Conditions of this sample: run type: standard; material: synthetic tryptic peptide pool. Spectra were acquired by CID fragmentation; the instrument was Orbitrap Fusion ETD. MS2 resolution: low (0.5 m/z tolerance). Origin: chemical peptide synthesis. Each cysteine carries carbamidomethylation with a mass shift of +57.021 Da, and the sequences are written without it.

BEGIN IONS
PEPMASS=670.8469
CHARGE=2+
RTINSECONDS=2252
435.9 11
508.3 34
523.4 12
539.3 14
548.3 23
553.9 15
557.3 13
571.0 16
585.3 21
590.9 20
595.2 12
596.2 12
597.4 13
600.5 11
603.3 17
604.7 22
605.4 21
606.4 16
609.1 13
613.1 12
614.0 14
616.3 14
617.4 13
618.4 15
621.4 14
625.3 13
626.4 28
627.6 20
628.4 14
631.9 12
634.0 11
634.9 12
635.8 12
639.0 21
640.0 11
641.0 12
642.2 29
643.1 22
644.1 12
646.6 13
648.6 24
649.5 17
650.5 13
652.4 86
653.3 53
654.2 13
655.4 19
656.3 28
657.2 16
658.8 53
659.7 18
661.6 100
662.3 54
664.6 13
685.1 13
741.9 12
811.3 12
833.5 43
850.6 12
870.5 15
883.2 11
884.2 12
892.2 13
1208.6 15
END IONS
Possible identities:
* LLLLHGADPDYN (98%)
Modified residues: none
Theoretical neutral mass: 1339.6772 Da
Precursor mass error: +1.5 ppm
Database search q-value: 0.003
Peptide ends: one end was not made by the enzyme
Residues the ladder does not order: L1-D8, P9-Y11
Peak annotations:
- y4, 508.3
- parent-H2O++, 661.6
- b8, 833.5
- b11, 1208.6